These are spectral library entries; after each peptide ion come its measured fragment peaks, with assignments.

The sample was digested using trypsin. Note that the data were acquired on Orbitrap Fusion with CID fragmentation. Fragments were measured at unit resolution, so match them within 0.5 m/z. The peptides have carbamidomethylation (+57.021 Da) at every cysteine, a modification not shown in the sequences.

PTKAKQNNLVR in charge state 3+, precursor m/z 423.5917
157.96 4
170.98 9 a2
199.09 5 b2
230.23 4
274.12 9 y2
275.11 3
290.05 3
323.46 3
327.40 5
328.30 3
331.14 3
346.43 3
357.62 3
363.08 4
371.12 7
372.49 5
376.86 5
384.77 4
386.70 5
387.42 7 y3
388.26 5
389.15 6
391.12 5
392.11 3
395.06 3
398.26 3 b4
405.90 25
406.96 5
409.20 7
410.77 5
411.67 5
412.87 99
413.79 53
414.70 13
417.91 10 precursor-18^3+
436.60 11 y7^2+
440.56 4
457.13 3
463.03 4
471.97 26 y8^2+
484.49 3
489.65 3
498.45 10 b9^2+
501.30 6 y4
502.29 3
522.30 3
526.44 5 b5
527.29 11
534.06 5
535.98 100 y9^2+
536.99 8
539.61 4
548.05 9 b10^2+
569.58 7
577.76 13
582.55 4
583.18 7
586.60 66 y10^2+
587.53 12
591.58 54
592.71 10
615.38 9 y5
616.36 4 y5 isotope
743.48 4 y6
ID confidence: firm

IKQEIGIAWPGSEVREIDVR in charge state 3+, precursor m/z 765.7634
274.21 30 y2
370.22 13 b3
461.31 9
504.45 8
527.15 13
577.18 8
612.54 11 b5
613.34 11
642.91 10
651.72 8
664.17 9
667.70 11
669.06 15
674.20 8
686.35 13
687.37 10
690.94 18
699.28 12
705.52 8 b13^2+
712.53 15
717.52 20
722.25 19
728.12 16
729.17 19
731.43 18
733.20 11
735.07 28
737.64 8
738.94 21
740.57 13
741.92 13
747.10 13
748.18 67
749.31 17
752.26 10
753.17 11
754.51 16
756.32 14
757.48 28 y13^2+
781.21 11
789.06 8
814.17 20 y14^2+
842.58 32 y15^2+
843.38 21
858.53 9
878.19 10
887.82 11
891.20 10
899.52 21
901.46 9
932.34 11
952.72 13
955.39 10
956.48 8
960.02 8
963.71 17 y17^2+
1005.53 14
1011.68 100 b18^2+
1012.38 65
1018.68 9
1019.66 8
1027.44 20
1028.33 35
1039.73 25 b9
ID confidence: firm